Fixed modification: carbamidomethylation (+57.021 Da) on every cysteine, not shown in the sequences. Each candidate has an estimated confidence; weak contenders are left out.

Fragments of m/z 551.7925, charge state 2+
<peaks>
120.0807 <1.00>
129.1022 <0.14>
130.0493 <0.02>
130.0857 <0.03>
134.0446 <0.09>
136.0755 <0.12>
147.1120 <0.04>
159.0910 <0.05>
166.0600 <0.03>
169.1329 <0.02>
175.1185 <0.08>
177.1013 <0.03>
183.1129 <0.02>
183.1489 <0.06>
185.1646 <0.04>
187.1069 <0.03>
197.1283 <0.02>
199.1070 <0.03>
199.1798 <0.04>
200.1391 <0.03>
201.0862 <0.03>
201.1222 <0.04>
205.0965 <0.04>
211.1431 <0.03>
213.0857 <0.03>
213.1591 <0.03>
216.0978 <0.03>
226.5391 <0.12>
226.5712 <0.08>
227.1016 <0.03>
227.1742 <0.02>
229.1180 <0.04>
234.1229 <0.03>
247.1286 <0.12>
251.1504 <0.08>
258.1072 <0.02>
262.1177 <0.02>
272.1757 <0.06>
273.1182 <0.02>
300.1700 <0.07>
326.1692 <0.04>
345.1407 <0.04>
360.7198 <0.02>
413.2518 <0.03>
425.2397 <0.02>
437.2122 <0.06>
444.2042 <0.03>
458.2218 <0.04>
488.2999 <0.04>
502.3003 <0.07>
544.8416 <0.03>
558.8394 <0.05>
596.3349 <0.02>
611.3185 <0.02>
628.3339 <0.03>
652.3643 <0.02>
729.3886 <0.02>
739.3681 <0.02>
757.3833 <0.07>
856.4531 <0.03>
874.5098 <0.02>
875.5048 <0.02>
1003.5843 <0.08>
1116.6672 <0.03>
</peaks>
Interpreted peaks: 134.0446 [y1] | 159.0910 [immonium W] | 229.1180 [y2-H2O] | 247.1286 [y2] | 272.1757 [a2] | 300.1700 [b2] | 413.2518 [b3] | 611.3185 [b5-NH3] | 628.3339 [b5] | 729.3886 [a6] | 739.3681 [b6-H2O] | 757.3833 [b6] | 856.4531 [b7]
ID: WLLSQEVID
Probability correct: 99%
Molecular formula: C51H79N11O16; Theoretical neutral mass: 1101.5706 Da; Precursor mass error: -0.2 ppm; Specificity: one end was not made by the enzyme; Order taken from the database: W1-L2, S4-Q5

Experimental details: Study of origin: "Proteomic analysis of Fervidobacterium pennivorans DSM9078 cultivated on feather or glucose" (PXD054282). The material is from Fervidobacterium pennivorans DSM 9078. The sample: strain: DSM 9078; genome: CP003260. Digestion: trypsin. These spectra were measured on Orbitrap Exploris 480.